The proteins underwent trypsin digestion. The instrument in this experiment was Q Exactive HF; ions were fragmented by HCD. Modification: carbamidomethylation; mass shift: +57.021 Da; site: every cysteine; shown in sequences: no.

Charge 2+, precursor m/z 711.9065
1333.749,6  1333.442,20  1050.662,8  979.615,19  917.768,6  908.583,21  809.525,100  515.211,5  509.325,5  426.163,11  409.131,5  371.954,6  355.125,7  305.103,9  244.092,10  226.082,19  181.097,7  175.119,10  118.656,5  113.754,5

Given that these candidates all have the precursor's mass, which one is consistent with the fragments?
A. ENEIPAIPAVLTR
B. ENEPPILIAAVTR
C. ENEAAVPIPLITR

Final answer: C, ENEAAVPIPLITR.

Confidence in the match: 99%
Peak labels:
mz,ion
175.119,y1
809.525,y7
908.583,y8
979.615,y9
1050.662,y10
244.092,b2
515.211,b5
226.082,b2-H2O
355.125,b3-H2O
426.163,b4-H2O